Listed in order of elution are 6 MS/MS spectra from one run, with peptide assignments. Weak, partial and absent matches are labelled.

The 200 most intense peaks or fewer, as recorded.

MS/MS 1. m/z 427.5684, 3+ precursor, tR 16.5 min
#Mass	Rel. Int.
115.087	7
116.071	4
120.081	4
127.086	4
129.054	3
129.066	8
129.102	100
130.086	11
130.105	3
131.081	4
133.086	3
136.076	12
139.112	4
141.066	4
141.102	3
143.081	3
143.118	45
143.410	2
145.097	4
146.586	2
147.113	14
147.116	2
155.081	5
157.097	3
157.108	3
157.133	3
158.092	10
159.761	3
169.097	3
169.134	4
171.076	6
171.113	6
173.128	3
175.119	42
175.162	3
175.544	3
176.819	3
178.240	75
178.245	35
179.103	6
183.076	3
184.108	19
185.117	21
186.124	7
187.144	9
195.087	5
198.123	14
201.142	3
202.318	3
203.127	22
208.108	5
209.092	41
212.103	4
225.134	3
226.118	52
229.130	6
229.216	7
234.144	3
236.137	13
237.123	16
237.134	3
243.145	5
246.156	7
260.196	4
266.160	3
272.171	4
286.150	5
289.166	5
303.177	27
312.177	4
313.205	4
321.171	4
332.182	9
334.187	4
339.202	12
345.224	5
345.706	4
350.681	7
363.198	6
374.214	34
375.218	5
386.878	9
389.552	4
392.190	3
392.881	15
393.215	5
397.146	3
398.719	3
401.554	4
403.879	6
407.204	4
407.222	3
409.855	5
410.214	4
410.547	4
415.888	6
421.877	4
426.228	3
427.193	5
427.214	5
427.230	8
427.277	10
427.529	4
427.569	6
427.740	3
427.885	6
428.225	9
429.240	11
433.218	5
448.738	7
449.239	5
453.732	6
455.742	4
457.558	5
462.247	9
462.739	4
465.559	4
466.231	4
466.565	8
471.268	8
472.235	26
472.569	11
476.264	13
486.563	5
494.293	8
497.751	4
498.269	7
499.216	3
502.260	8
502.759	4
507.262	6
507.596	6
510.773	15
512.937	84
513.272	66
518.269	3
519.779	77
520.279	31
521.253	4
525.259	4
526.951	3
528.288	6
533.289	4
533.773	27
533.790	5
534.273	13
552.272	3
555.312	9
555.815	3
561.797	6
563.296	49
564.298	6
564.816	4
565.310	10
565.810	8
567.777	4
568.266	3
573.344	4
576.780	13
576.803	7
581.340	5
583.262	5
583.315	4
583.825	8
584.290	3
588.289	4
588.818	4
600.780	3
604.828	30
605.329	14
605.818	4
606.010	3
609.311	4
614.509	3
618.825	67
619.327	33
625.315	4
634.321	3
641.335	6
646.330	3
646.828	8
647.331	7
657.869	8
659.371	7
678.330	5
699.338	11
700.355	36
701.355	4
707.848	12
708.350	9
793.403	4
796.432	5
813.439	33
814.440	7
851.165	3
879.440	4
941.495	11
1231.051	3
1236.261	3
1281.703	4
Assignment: NKPQLHSMVAR
Assignment confidence: 99%
Other candidates: none in contention
Annotated peaks:
y1-H2O: 157.108
y1-NH3: 158.092
y1: 175.119
b2-H2O: 225.134
b2-NH3: 226.118
y2-NH3: 229.130
b2: 243.145
y2: 246.156
internal-PQL: 339.202
y3: 345.224
y6++: 350.681
y10+++: 389.552
y7++: 407.222
p+++: 427.569
y8-H2O++: 462.247
y8-NH3++: 462.739
y4: 476.264
y9-H2O++: 510.773
b9++: 518.269
y9++: 519.779
y9++ 13C: 520.279
y5: 563.296
y5 13C: 564.298
b5: 581.340
y10++: 583.825
y6: 700.355
y6 13C: 701.355
y7: 813.439
y7 13C: 814.440
y8: 941.495

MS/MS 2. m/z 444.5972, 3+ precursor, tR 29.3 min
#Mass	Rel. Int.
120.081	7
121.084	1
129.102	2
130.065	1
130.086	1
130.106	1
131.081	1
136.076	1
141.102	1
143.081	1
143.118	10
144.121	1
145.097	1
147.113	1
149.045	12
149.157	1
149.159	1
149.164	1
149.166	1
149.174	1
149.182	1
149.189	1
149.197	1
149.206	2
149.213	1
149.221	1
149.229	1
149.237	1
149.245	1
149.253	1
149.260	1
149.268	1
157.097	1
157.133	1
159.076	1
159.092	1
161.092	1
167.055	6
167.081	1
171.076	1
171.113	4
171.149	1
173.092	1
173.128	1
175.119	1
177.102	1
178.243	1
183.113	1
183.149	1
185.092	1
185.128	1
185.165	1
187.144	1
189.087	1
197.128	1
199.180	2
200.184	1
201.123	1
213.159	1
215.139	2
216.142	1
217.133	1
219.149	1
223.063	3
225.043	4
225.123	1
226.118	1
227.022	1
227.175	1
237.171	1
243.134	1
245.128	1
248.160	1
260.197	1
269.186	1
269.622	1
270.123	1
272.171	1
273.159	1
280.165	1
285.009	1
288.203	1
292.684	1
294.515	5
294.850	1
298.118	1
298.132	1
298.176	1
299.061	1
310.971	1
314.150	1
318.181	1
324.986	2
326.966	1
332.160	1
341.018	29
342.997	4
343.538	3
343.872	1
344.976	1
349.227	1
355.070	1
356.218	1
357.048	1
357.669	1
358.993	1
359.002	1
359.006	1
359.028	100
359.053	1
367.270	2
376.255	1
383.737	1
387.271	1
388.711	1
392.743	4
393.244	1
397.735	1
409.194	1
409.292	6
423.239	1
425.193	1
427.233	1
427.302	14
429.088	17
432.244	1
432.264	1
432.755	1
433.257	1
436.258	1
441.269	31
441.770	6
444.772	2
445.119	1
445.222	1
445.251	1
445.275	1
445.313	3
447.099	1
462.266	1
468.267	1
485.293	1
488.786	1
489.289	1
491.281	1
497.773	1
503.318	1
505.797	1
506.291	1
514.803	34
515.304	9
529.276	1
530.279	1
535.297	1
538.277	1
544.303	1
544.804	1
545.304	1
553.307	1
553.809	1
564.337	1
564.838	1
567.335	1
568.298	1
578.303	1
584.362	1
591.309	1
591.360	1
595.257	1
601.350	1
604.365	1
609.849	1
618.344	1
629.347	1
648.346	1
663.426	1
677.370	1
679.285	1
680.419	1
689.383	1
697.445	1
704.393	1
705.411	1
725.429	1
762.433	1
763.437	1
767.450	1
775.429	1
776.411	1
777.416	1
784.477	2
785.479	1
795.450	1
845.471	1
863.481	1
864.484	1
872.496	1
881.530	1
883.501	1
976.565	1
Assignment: LLELTGTIDKTK
Assignment confidence: 60%
Other candidates: other (40%)
Annotated peaks:
y1-H2O: 129.102
y1-NH3: 130.086
y1-H2O 13C: 130.106
y1: 147.113
a2: 199.180
a2 13C: 200.184
b2: 227.175
y2: 248.160
b3: 356.218
y3: 376.255
y8-H2O++: 423.239
y8++: 432.244
y9++: 488.786
y9++ 13C: 489.289
y4: 491.281
y10-H2O++: 544.303
y10-H2O++ 13C: 544.804
y10-H2O++ 13C2: 545.304
y10++: 553.307
y10++ 13C: 553.809
y5: 604.365
y11++: 609.849
y6: 705.411
y7: 762.433
y7 13C: 763.437
y8-H2O: 845.471
y8: 863.481
y8 13C: 864.484
y9: 976.565

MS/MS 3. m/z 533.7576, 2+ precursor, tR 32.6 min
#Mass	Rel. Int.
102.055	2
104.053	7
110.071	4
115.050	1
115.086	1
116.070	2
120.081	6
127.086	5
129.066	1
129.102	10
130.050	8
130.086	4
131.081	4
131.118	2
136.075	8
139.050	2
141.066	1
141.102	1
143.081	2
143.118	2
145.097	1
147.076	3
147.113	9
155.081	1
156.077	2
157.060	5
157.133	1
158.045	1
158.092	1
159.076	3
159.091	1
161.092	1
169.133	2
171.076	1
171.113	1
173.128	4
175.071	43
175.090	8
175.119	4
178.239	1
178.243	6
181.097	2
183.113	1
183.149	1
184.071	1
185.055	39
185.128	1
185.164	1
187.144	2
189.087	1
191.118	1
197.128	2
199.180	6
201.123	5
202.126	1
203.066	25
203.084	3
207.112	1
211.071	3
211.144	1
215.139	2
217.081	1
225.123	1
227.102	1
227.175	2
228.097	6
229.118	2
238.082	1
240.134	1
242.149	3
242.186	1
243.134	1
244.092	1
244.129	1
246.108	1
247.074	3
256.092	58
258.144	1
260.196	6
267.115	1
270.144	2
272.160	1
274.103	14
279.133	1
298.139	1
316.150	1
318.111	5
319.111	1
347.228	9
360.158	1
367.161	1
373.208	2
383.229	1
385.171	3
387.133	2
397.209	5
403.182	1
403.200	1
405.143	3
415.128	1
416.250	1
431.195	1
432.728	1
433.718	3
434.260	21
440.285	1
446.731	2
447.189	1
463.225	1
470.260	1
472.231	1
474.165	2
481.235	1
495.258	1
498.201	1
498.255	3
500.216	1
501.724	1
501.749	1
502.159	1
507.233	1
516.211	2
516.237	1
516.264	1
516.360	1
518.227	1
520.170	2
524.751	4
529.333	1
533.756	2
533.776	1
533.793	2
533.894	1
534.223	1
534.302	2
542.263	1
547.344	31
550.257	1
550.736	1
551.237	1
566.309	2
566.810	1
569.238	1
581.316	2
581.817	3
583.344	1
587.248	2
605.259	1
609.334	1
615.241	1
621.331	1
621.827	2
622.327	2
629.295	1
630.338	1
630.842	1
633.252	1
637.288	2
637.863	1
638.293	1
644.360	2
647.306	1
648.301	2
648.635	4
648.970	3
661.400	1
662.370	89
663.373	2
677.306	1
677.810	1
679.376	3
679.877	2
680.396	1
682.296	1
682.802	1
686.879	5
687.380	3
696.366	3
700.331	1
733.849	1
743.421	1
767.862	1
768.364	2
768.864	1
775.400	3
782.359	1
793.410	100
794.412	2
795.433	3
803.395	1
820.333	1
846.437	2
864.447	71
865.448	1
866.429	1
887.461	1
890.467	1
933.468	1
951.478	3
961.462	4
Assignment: DSAMDLSSLK
Assignment confidence: 99%
Other candidates: none in contention
Annotated peaks:
imm(M): 104.053
y1-H2O: 129.102
y1-NH3: 130.086
internal-SA-CO: 131.081
internal-SA-H2O: 141.066
y1: 147.113
internal-SA: 159.076
internal-LS-CO: 173.128
a2: 175.071
internal-AM-CO: 175.090
internal-LS-H2O: 183.113
b2-H2O: 185.055
internal-LS: 201.123
internal-LS 13C: 202.126
b2: 203.066
internal-AM: 203.084
internal-DL: 229.118
y2-H2O: 242.186
a3: 246.108
internal-MD: 247.074
b3-H2O: 256.092
y2: 260.196
b3: 274.103
internal-DLS-H2O: 298.139
internal-DLS: 316.150
internal-AMD: 318.111
y3: 347.228
internal-MDL: 360.158
b4-H2O: 387.133
y7++: 397.209
internal-DLSS: 403.182
b4: 405.143
y4-H2O: 416.250
internal-AMDL: 431.195
y8++: 432.728
y4: 434.260
internal-MDLS: 447.189
b5-H2O: 502.159
b5: 520.170
p-H2O++: 524.751
y5-H2O: 529.333
p++: 533.756
y5: 547.344
a6: 605.259
b6-H2O: 615.241
b6: 633.252
y6-H2O: 644.360
y6: 662.370
y6 13C: 663.373
y7-H2O: 775.400
y7: 793.410
y7 13C: 794.412
y8-H2O: 846.437
y8: 864.447
y8 13C: 865.448
y9-H2O: 933.468
y9: 951.478

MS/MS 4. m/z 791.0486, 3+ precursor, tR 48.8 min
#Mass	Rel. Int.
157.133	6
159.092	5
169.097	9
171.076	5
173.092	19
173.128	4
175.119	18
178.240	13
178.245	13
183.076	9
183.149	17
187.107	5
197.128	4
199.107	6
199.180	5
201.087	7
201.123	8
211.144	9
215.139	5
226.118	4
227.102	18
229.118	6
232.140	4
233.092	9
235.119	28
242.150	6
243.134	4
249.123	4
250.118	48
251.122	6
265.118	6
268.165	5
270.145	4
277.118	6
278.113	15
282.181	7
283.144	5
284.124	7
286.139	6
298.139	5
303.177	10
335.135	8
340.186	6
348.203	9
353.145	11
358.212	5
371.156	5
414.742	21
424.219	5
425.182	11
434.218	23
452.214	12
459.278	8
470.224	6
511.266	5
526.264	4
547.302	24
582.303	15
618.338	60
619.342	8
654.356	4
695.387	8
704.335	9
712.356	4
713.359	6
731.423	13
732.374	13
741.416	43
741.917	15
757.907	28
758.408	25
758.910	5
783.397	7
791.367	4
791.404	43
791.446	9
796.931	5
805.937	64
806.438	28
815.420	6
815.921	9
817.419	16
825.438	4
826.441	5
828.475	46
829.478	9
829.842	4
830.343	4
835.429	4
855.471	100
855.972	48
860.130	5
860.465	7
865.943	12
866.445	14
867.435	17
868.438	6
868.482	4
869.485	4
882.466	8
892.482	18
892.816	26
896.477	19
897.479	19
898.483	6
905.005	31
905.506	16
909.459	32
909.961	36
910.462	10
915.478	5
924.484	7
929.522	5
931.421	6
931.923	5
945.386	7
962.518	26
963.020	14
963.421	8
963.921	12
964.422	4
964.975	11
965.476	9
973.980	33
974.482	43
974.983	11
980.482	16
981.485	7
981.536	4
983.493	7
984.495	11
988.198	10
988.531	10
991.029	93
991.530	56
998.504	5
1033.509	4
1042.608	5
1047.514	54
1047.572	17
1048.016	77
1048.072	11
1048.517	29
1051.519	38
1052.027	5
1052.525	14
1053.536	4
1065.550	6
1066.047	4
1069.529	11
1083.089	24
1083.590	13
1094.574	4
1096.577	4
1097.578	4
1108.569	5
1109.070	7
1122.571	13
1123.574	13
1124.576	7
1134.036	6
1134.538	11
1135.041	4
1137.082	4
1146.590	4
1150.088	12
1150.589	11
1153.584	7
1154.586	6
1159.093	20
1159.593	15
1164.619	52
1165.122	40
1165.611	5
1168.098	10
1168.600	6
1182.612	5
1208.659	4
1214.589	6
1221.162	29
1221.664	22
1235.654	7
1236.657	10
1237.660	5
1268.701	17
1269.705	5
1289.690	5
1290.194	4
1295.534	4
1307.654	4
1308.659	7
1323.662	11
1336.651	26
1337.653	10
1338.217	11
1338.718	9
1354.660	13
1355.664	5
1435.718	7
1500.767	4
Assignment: NYFESTDGLIWVVDSADRQR
Assignment confidence: 99%
Other candidates: none in contention
Annotated peaks:
imm(W): 159.092
y1: 175.119
a2: 250.118
a2 13C: 251.122
b2: 278.113
y2: 303.177
b3: 425.182
y3: 459.278
y6: 732.374
y13++: 757.907
y13++ 13C: 758.408
y13++ 13C2: 758.910
y14++: 815.420
y14++ 13C: 815.921
y15++: 865.943
y15++ 13C: 866.445
y16++: 909.459
y16++ 13C: 909.961
y16++ 13C2: 910.462
y17-H2O++: 964.975
y17-H2O++ 13C: 965.476
y17++: 973.980
y17++ 13C: 974.482
y17++ 13C2: 974.983
y18++: 1047.514
y18++ 13C: 1048.016
y18++ 13C2: 1048.517
y10-NH3: 1214.589
Another precursor seems to contribute: EATSVPHIYAIGDVVEGRPELTPIAIMAGR, charge 4, m/z 791.42; its peaks: b2 201.087, y2 232.140, y4 434.218, y5 547.302, y6 618.338, y7 731.423, y8 828.475, b8 835.429, y9 929.522, y10 1042.608, b10 1069.529, b11 1182.612, y12 1268.701, b13 1354.660

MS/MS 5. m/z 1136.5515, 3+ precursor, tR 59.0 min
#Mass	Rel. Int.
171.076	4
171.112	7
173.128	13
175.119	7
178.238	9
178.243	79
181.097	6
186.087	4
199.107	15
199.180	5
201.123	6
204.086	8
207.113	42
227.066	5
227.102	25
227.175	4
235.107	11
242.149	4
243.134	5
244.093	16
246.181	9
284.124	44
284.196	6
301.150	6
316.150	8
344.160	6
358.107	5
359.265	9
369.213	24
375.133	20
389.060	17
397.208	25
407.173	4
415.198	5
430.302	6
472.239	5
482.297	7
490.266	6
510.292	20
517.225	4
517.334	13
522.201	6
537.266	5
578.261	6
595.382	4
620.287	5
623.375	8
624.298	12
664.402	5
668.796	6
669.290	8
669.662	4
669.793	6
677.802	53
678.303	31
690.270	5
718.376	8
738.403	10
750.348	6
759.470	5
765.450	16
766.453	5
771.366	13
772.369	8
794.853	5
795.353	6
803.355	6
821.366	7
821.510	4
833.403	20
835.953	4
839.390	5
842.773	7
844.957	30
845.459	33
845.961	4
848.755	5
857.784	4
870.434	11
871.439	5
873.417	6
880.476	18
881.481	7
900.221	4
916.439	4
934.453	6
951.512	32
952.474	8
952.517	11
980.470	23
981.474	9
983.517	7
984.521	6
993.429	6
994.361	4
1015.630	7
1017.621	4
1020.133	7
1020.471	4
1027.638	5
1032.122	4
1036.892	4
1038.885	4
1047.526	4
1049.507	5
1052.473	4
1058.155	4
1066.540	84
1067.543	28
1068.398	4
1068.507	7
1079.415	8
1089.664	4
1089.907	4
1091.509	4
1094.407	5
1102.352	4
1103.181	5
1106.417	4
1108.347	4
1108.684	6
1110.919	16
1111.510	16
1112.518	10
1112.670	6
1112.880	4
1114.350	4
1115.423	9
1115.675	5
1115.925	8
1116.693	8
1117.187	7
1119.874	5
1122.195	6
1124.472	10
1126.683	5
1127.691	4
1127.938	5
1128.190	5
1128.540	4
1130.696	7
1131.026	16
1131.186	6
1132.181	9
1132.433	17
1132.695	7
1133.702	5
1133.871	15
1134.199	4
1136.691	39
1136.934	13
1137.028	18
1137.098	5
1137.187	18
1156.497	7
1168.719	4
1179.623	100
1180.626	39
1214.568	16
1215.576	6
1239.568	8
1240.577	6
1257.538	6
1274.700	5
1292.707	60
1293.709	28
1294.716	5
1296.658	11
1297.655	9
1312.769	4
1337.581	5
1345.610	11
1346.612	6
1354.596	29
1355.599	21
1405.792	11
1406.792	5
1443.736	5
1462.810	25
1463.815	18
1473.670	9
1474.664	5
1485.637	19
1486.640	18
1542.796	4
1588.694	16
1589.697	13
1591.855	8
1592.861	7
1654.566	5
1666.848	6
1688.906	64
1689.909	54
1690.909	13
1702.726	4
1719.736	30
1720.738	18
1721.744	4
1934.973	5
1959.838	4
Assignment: SFPTYKDLDFMQDMPEGLLLDADTFSALVK
Assignment confidence: 99%
Other candidates: none in contention
Annotated peaks:
internal-GL: 171.112
internal-PT-H2O: 181.097
internal-PT: 199.107
internal-LL-CO: 199.180
a2: 207.113
internal-PE: 227.102
internal-LL: 227.175
b2: 235.107
internal-QD: 244.093
y2: 246.181
internal-PEG: 284.124
internal-GLL: 284.196
y3: 359.265
internal-MQD: 375.133
internal-PEGL: 397.208
internal-FMQ: 407.173
b4-H2O: 415.198
y4: 430.302
internal-KDLD: 472.239
internal-PTYK: 490.266
internal-PEGLL: 510.292
y5: 517.334
internal-DFMQ: 522.201
b5-H2O: 578.261
internal-PEGLLL: 623.375
y6: 664.402
internal-PTYKDL: 718.376
y7: 765.450
y7 13C: 766.453
b13++: 794.853
b13++ 13C: 795.353
y16-H2O++: 835.953
b7: 839.390
y16++: 844.957
y16++ 13C: 845.459
y16++ 13C2: 845.961
y8: 880.476
y8 13C: 881.481
y9: 951.512
b8: 952.474
y9 13C: 952.517
y10: 1066.540
y10 13C: 1067.543
y11: 1179.623
y11 13C: 1180.626
b10: 1214.568
b10 13C: 1215.576
y12-H2O: 1274.700
y12: 1292.707
y12 13C: 1293.709
y12 13C2: 1294.716
b11: 1345.610
b11 13C: 1346.612
y13: 1405.792
y13 13C: 1406.792
y14: 1462.810
y14 13C: 1463.815
b12: 1473.670
b12 13C: 1474.664
b13: 1588.694
b13 13C: 1589.697
y15: 1591.855
y15 13C: 1592.861
y16: 1688.906
y16 13C: 1689.909
y16 13C2: 1690.909
b14: 1719.736
b14 13C: 1720.738
b14 13C2: 1721.744
y18: 1934.973

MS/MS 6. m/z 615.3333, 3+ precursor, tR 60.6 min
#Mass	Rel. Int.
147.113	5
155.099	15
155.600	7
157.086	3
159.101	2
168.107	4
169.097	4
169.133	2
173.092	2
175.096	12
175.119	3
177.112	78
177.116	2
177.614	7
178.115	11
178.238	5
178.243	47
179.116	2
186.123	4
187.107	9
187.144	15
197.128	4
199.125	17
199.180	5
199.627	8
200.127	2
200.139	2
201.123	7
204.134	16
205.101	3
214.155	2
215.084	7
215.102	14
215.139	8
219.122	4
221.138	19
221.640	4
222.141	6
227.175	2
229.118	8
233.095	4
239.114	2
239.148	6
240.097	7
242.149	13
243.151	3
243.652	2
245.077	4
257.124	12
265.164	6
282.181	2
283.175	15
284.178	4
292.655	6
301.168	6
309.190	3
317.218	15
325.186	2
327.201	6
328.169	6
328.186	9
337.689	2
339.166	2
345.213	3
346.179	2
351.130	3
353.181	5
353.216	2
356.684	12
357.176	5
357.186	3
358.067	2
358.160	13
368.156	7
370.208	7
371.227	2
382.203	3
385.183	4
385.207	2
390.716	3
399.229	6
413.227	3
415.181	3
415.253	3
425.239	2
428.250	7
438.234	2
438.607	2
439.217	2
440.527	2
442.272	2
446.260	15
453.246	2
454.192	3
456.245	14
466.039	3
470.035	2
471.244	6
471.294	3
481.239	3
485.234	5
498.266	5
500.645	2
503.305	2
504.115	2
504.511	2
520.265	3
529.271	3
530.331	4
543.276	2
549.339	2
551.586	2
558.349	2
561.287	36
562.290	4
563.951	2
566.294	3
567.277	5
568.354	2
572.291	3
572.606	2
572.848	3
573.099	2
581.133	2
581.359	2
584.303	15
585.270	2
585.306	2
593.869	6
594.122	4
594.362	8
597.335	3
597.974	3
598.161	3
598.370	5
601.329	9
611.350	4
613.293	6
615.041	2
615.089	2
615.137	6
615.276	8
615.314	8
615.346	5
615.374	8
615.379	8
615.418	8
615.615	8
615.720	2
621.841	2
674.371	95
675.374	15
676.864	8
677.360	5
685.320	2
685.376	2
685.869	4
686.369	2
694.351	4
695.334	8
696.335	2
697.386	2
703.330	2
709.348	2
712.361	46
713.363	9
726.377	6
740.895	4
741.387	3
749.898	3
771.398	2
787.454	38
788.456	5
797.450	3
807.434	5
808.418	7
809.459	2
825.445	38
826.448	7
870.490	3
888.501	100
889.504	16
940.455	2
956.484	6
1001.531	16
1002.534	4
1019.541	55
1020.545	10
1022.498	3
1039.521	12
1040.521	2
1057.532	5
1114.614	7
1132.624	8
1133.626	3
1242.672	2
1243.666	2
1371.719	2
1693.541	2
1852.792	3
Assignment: VDLQQQIMTIIDELGK
Assignment confidence: 99%
Other candidates: none in contention
Annotated peaks:
y1: 147.113
y2-H2O: 186.123
a2: 187.107
internal-TI-CO: 187.144
internal-TI-H2O: 197.128
internal-II-CO: 199.180
internal-DL-CO: 201.123
y2: 204.134
internal-MT-CO: 205.101
internal-LQ-CO: 214.155
internal-MT-H2O: 215.084
b2: 215.102
internal-TI: 215.139
internal-II: 227.175
internal-DL: 229.118
internal-MT: 233.095
internal-LQ: 242.149
internal-LQ 13C: 243.151
internal-DE: 245.077
internal-QQ: 257.124
y3: 317.218
internal-IMT-H2O: 328.169
b3: 328.186
y6++: 337.689
internal-IMT: 346.179
internal-DLQ: 357.176
internal-IDE: 358.160
internal-LQQ: 370.208
internal-QQQ: 385.183
internal-DELG: 415.181
y4-H2O: 428.250
b4-H2O: 438.234
b4-NH3: 439.217
y4: 446.260
b4: 456.245
internal-IIDE: 471.244
internal-DLQQ: 485.234
internal-LQQQ: 498.266
y5-H2O: 543.276
y5: 561.287
y5 13C: 562.290
b5-H2O: 566.294
b5-NH3: 567.277
b5: 584.303
b5 13C: 585.306
y11-H2O++: 621.841
y6: 674.371
y6 13C: 675.374
y12-H2O++: 685.869
y12-H2O++ 13C: 686.369
b6-H2O: 694.351
b6-NH3: 695.334
b6-NH3 13C: 696.335
b6: 712.361
b6 13C: 713.363
y13-H2O++: 749.898
y7: 787.454
y7 13C: 788.456
a7: 797.450
b7-H2O: 807.434
b7-NH3: 808.418
b7: 825.445
b7 13C: 826.448
y8-H2O: 870.490
y8: 888.501
y8 13C: 889.504
b8: 956.484
y9-H2O: 1001.531
y9-H2O 13C: 1002.534
y9: 1019.541
y9 13C: 1020.545
b9-H2O: 1039.521
b9-H2O 13C: 1040.521
b9: 1057.532
y10-H2O: 1114.614
y10: 1132.624
y10 13C: 1133.626
y11-H2O: 1242.672
y11-NH3: 1243.666
y12-NH3: 1371.719

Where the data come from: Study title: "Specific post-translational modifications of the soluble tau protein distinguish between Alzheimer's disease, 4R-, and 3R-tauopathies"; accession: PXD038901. Species sampled: Homo sapiens. Sarkosyl fractionation of cortex; soluble tau immunoprecipitated (HJ8.7), insoluble pellet urea-solubilised; trypsin digestion; nanoLC C18, Orbitrap Fusion Lumos, DDA HCD for PTMs and SureQuant PRM with AQUA peptides for isoforms. Recorded for this sample: material: post mortem brain cortex. Digestion protease: trypsin. Fragment spectra were generated by HCD and measured on Orbitrap Fusion Lumos.